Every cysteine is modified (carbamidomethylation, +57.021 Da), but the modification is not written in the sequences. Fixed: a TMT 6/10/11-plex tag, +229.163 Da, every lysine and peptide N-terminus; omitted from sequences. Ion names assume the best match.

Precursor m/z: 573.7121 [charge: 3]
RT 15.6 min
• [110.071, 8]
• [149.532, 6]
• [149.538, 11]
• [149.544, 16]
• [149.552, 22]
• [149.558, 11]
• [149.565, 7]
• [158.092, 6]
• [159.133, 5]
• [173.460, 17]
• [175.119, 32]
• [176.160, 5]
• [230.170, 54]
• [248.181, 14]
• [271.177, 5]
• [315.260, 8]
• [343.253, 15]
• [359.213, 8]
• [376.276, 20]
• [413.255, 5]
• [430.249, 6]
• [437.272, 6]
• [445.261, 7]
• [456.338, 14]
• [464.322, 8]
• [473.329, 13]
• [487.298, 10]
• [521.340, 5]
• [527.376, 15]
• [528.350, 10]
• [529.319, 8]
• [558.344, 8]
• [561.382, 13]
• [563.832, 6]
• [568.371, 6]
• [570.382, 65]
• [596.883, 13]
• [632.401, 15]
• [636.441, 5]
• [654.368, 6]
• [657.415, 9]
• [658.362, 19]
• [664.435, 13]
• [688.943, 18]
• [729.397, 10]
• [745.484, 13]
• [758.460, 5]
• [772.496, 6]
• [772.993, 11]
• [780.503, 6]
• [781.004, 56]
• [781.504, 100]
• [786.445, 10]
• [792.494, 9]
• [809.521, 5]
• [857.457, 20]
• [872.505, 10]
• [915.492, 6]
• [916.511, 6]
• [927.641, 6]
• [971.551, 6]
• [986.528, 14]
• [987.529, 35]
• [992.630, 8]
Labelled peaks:
376.276 → y1
473.329 → y2
570.382 → y3
927.641 → y4
464.322 → y4²⁺
528.350 → y5²⁺
596.883 → y6²⁺
632.401 → y7²⁺
688.943 → y8²⁺
343.253 → b1
456.338 → b2
527.376 → b3
664.435 → b4
792.494 → b5
315.260 → a1
636.441 → a4
110.071 → immonium H
230.170 → cleaved tag
Best hit: LLAHQKPPK, probability 99%
Modifications: only the fixed ones; Molecular formula: C72[13C]12H142N17[15N]3O17; Calculated monoisotopic mass: 1718.1175 Da; Precursor mass error: -1.8 ppm; Explained intensity: 34%; Protein's organism: Homo sapiens; Measured neutral mass: 1718.114 Da; Stretches of unproven order: none
Probably co-isolated: SQIVTNVR, 2+, precursor 573.34. Ions: y1 175.119, b2 445.261, b3 558.344, b4 657.415, b5 758.460, b6 872.505

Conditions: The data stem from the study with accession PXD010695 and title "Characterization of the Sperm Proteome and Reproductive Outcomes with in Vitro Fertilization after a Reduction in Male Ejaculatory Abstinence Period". Species of origin: Homo sapiens. The digestion used trypsin. Instrument used: Orbitrap Fusion. Fragmentation used: HCD.